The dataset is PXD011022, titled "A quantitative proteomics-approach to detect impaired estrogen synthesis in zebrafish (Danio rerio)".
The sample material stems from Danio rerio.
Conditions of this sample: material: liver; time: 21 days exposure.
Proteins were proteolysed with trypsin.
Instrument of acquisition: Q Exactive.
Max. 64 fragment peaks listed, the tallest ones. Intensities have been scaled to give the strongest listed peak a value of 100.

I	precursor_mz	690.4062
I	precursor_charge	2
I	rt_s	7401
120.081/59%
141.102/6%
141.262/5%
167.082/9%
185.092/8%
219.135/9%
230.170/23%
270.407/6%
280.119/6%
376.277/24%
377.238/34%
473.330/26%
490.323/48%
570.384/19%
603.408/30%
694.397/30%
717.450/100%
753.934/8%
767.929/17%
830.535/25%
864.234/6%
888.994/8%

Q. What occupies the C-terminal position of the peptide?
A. V = valine.

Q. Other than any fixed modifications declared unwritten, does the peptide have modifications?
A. Yes, it has a TMT 6/10/11-plex tag on the N-terminus.

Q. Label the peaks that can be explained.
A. y2 +TV (219.135), b1 +[TMT6plex]-F (377.238), b2 +I (490.323), b3 +L (603.408), b4 +N (717.450), b5 +L (830.535), int. PS-H2O (167.082), int. PS (185.092), imm F (120.081), whole tag (230.170)

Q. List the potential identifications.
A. [TMT6plex]-FILNLPSFTV
Confidence in the match: almost certain, 99%
Next best: none

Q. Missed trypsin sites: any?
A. The peptide contains none.